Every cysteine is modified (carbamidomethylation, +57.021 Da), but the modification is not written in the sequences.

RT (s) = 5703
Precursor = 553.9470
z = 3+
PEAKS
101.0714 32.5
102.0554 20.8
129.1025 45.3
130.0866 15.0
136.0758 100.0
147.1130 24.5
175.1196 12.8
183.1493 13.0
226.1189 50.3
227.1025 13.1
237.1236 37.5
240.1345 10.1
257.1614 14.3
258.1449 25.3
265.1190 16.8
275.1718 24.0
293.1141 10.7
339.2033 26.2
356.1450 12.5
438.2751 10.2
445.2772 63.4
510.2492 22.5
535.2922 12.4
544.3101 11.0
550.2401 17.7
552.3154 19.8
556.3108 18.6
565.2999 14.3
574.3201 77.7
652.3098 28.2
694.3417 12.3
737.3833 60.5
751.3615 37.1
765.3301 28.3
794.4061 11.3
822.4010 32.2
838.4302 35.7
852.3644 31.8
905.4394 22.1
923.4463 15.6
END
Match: IPQPEEGATYEGIQK
Est. probability: 50%
Close rivals: LPQPEEGATYEGIQK, 50%
Precursor neutral mass: 1658.819 Da
Identified fragments for the first candidate:
136.0758	Y immonium
574.3201	y5
445.2772	y4
737.3833	y6
226.1189	int(PQ)
129.1025	y1-H2O
237.1236	int(TY-CO)
751.3615	b7
838.4302	y7
101.0714	Q immonium
822.4010	b8
652.3098	y12-H2O++
339.2033	b3
258.1449	y2-NH3
147.1130	y1
275.1718	y2
905.4394	b9-H2O
102.0554	E immonium
556.3108	y5-H2O
265.1190	int(TY)
923.4463	b9
130.0866	y1-NH3
565.2999	b5
257.1614	y2-H2O
227.1025	int(PE)
183.1493	a2
356.1450	int(PEE)
694.3417	b6
794.4061	a8
293.1141	int(YE)

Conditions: The sample analysed here came from Homo sapiens. Conditions of this sample: method: Q Exactive, LC-MS/MS. Digested with trypsin. Precursor fragmentation: HCD.